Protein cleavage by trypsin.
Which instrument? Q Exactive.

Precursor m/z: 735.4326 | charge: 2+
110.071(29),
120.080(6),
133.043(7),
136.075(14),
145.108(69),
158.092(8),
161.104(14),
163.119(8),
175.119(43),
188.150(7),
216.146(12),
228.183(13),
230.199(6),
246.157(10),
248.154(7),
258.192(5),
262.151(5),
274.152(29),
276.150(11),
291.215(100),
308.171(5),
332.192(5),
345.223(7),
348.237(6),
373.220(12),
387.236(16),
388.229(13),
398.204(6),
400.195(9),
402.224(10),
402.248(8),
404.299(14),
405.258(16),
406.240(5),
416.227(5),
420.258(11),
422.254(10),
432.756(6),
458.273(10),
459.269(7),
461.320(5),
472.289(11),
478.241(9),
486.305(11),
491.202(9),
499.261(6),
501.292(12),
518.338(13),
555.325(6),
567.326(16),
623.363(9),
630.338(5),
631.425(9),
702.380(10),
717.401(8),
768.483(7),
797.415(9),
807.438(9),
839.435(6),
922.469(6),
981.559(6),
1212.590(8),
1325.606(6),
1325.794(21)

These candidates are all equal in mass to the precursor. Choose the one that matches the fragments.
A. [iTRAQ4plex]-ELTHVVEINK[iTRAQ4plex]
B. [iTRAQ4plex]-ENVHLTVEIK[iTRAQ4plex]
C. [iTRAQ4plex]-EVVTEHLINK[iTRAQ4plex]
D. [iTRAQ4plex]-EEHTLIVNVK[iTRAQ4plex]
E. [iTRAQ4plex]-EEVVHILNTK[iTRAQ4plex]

Option C: [iTRAQ4plex]-EVVTEHLINK[iTRAQ4plex]. Ion types: b and y; matched: 5 for A, 3 for B, 10 for C, 2 for D and 2 for E.

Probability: 0.99
Fragment annotation:
110.07,imm H
145.11,whole tag
246.16,a1
274.15,b1
291.22,y1
345.22,a2
373.22,b2
388.23,y2-NH3
405.26,y2
472.29,b3
518.34,y3
555.33,b4-H2O
631.43,y4
702.38,b5
768.48,y5
839.44,b6